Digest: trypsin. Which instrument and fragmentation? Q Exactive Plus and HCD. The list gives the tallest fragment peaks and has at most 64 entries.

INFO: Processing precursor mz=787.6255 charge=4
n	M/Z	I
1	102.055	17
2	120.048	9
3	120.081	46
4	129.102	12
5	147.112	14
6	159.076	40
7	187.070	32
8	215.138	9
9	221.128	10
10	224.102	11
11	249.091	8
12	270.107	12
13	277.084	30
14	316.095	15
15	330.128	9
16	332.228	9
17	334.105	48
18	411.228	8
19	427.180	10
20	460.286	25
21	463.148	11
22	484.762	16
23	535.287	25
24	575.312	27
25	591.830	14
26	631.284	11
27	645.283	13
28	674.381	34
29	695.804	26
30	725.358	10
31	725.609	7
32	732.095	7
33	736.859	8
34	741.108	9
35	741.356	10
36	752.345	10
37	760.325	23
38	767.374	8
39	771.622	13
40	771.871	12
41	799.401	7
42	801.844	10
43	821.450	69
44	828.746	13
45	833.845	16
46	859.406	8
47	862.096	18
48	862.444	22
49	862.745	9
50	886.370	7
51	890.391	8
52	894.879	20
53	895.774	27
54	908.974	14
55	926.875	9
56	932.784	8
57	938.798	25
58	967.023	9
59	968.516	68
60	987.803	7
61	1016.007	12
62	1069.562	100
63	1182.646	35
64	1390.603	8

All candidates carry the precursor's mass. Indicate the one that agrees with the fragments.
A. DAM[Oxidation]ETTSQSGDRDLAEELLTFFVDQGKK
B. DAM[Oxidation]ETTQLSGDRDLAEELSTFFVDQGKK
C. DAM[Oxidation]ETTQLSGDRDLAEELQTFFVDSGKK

Answer: A
b and y ions matched in the spectrum: 22 for A, 18 for B and 9 for C.

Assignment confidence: 0.99
Peak identities:
| m/z | ion |
|---|---|
| 102.06 | imm. E |
| 120.08 | imm. F |
| 129.10 | y1-H2O |
| 147.11 | y1 |
| 159.08 | a2 |
| 187.07 | b2 |
| 215.14 | int LT |
| 249.09 | int M[Oxidation]E-CO |
| 270.11 | b3-CH4SO |
| 277.08 | int M[Oxidation]E |
| 316.10 | b3-H2O |
| 330.13 | int AEE |
| 332.23 | y3 |
| 334.11 | b3 |
| 411.23 | y7^2+ |
| 460.29 | y4 |
| 463.15 | b4 |
| 484.76 | y8^2+ |
| 535.29 | y9^2+ |
| 575.31 | y5 |
| 591.83 | y10^2+ |
| 674.38 | y6 |
| 741.11 | y26^4+ |
| 741.36 | y26^4+ 13C |
| 771.62 | precursor-CH4SO^4+ |
| 771.87 | precursor-CH4SO^4+ 13C |
| 799.40 | y21^3+ |
| 821.45 | y7 |
| 862.10 | y23^3+ |
| 895.77 | y24^3+ |
| 926.88 | b17^2+ |
| 938.80 | y25^3+ |
| 968.52 | y8 |
| 987.80 | y26^3+ |
| 1069.56 | y9 |
| 1182.65 | y10 |